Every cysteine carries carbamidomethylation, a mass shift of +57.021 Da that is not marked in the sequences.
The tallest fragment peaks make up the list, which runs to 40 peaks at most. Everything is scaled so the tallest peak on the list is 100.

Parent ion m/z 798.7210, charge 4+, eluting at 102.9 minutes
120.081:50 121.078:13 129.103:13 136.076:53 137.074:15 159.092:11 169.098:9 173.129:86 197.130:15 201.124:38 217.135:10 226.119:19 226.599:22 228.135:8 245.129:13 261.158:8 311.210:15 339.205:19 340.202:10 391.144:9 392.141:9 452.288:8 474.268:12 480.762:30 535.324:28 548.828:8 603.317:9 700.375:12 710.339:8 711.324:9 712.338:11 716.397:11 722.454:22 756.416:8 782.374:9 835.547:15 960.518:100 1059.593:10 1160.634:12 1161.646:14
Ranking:
1. TVPNKLLGVLLM[+15.9949]VSVPAGLLTVPFLENVNK (0.90)
Molecular formula: C148H251N35O40S
Cleavages seen: 8 of 29
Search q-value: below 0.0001
Protein match: Cytochrome b6-f complex subunit 4 (petD, P56774)
Residues: 90-119
Taxon: Arabidopsis thaliana
Precursor neutral mass: 3190.855 Da
Stretches of unproven order: T1-V2, P3-L20, P23-F24, N27-V28, N29-K30
Labelled peaks:
120.08,imm(F)
129.10,y1-H2O
169.10,int. PA
173.13,a2
197.13,int. VP
201.12,b2
217.14,int. PF-CO
226.12,int. PAG
245.13,int. PF
261.16,y2
339.21,int. PAGL
340.20,int. PNK
452.29,int. PAGLL
474.27,y4
480.76,y8²⁺
603.32,y5
716.40,y6
960.52,y8
1059.59,y9
1160.63,y10
1161.65,y10 isotope

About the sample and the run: Source species: Arabidopsis thaliana. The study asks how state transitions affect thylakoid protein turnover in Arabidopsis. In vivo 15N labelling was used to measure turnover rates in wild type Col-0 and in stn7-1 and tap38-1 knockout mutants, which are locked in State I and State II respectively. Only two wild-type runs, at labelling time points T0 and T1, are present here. Sample details: strain: Col-0; genotype: wild type; treatment: 15N metabolic labelling. The protease here was trypsin. Spectra from Orbitrap Exploris 240, fragmentation method HCD.